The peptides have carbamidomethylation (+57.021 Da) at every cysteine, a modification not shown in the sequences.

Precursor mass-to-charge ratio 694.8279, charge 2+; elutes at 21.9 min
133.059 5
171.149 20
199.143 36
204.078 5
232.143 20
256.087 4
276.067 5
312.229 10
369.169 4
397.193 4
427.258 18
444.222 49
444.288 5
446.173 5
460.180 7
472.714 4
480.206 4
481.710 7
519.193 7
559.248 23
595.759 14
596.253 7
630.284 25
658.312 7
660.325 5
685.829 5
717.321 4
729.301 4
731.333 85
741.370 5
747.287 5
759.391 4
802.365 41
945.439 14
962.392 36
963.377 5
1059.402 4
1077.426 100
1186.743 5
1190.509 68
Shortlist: {"VVIDCATADPDGR": "confident"}
Mods: only the fixed ones
Elemental formula: C56H93N17O22S
Error: +0.8 ppm
Backbone bonds with an ion: 9 of 12
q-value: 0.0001
Protein: ATP citrate synthase (CEY00_Acc21488, A0A2R6Q758)
Protein positions: 319-331
Observed mass: 1387.641 Da
Stretches of unproven order: P10-D11, G12-R13
Annotation: 232.14 -> y2, 444.22 -> y4, 559.25 -> y5, 630.28 -> y6, 731.33 -> y7, 802.37 -> y8, 962.39 -> y9, 481.71 -> y9++, 1077.43 -> y10, 1190.51 -> y11, 595.76 -> y11++, 199.14 -> b2, 312.23 -> b3, 427.26 -> b4, 658.31 -> b6, 945.44 -> b9, 1059.40 -> y10-H2O, 741.37 -> b7-H2O, 171.15 -> a2, 685.83 -> precursor-H2O++, 276.07 -> internal DC

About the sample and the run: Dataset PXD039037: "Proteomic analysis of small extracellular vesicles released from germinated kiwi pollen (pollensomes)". The biological material was derived from Actinidia chinensis. Conditions of this sample: material: extracellular vesicles from pollen; treatment: germinated pollen; medium: germination medium (10% sucrose, boric acid, calcium nitrate). Digestion enzyme: trypsin. Acquired on TripleTOF 6600.